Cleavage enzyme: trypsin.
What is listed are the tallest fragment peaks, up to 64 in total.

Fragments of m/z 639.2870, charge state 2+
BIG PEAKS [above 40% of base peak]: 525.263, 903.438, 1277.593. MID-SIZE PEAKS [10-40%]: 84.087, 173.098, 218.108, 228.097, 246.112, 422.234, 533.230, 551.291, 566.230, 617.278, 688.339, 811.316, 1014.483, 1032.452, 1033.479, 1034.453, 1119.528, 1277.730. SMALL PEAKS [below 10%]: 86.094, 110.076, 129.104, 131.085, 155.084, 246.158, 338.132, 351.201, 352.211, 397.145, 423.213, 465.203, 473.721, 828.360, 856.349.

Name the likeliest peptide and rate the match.
(cam)-TSEGGTHEAGFK [very likely]

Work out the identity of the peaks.
y9 at 903.438, y6 at 688.339, y5 at 551.291, y11 at 1119.528, y10-18 at 1014.483, b2-18 at 228.097, y4 at 422.234, b11^2+ at 566.230, b2 at 246.112, y3 at 351.201, y1-18 at 129.104, b8 at 856.349

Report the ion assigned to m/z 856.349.
The peak at m/z 856.349 belongs to b8, i.e. the first 8 residues (TSEGGTHE), charge 1+.

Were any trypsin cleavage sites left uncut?
Zero.

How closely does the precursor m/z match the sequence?
Expected m/z 639.2915; deviation -7.0 ppm.